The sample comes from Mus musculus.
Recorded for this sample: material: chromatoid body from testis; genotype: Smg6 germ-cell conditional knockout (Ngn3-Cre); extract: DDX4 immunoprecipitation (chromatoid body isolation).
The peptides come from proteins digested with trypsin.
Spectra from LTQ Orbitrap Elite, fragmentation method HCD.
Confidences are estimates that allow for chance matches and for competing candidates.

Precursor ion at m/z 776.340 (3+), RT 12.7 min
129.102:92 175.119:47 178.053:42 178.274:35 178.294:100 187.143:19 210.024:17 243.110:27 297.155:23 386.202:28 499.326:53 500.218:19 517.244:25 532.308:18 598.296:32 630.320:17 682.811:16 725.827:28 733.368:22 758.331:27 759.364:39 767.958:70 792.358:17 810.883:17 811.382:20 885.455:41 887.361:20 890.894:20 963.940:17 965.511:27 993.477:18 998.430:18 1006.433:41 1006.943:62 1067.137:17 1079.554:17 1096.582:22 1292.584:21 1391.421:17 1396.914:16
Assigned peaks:
1006.943: y19^2 isotope
175.119: y1
1006.433: y19^2
598.296: y5
725.827: y13^2
758.331: y6
1292.584: y11
887.361: y7
811.382: y15^2 isotope
890.894: y16^2
998.430: y8-17
810.883: y15^2
Top hit: SDISGSC(cam)GISAGGYKEC(cam)PPNDR
Match probability: 90%
Mods: carbamidomethylation on C7 and carbamidomethylation on C17; Explained intensity: 29%; Source protein: Disintegrin and metalloproteinase domain-containing protein 2 (Adam2, Q60718); Species: Mus musculus; Residues whose order the peaks leave open: S1-I3, S4-S6, G8-I9, S10-A11, G12-K15, P18-D21